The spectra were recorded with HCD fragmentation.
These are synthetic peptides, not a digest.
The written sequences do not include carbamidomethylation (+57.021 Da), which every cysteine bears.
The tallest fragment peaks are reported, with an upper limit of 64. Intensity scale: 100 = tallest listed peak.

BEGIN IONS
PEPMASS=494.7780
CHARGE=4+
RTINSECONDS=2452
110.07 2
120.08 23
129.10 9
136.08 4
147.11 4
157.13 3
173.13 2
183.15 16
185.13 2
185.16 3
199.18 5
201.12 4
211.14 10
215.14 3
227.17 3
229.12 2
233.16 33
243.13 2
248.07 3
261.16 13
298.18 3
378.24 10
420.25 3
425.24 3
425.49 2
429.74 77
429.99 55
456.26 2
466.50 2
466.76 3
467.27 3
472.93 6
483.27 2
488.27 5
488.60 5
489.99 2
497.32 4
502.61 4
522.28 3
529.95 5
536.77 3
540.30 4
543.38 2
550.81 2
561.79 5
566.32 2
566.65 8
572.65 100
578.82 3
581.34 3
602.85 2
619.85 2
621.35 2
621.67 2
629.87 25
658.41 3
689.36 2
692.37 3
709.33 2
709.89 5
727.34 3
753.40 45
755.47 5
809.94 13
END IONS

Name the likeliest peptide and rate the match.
{"LFPLSCPPLRNSPPRPK": 0.99}

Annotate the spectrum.
147.11 = y1 | 497.32 = y4 | 581.34 = y10++ | 629.87 = y11++ | 420.25 = y11+++ | 709.89 = y12++ | 753.40 = y13++ | 502.61 = y13+++ | 809.94 = y14++ | 540.30 = y14+++ | 572.65 = y15+++ | 429.74 = y15++++ | 621.67 = y16+++ | 466.50 = y16++++ | 261.16 = b2 | 129.10 = y1-H2O | 467.27 = y8-H2O++ | 621.35 = y11-NH3++ | 233.16 = a2 | 173.13 = LS-CO internal | 183.15 = PL-CO internal | 201.12 = LS internal | 211.14 = PL internal | 248.07 = SC internal | 298.18 = PLS internal | 120.08 = Imm-F | 429.99 = y15++++ M+1 | 466.76 = y16++++ M+1